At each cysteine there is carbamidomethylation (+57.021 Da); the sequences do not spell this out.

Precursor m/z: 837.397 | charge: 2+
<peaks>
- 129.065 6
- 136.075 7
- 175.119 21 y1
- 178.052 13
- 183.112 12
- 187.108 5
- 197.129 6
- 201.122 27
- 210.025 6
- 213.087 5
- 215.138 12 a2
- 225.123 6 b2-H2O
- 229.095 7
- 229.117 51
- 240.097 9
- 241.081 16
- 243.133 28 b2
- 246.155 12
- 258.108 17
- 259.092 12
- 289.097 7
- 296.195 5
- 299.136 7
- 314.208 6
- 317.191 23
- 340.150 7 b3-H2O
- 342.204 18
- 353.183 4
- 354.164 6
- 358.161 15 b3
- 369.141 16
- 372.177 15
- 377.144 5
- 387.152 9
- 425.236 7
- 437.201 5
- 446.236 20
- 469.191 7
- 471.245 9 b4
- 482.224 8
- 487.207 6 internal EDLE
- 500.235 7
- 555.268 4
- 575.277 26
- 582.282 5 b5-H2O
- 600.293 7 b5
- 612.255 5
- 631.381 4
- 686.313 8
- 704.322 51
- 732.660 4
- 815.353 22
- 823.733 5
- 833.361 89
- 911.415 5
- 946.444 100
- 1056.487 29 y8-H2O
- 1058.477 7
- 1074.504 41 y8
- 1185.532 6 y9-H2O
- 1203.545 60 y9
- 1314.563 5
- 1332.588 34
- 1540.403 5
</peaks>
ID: LEDLEFDHEQSRR, probability 90%
PTMs: none | Calculated mass: 1672.7805 Da | Matched intensity: 25% | Bonds covered: 5 of 12 | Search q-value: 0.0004 | Protein match: Protein bicaudal D homolog 1 (Bicd1, Q8BR07) | Location: 794-806 | Observed mass: 1672.779 Da

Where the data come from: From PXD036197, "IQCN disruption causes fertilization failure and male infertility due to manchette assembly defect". The biological material was derived from Mus musculus. The protease used was trypsin. The spectra were recorded on Q Exactive HF. Where isotope peaks gave a fragment's charge, it was converted to its singly charged m/z.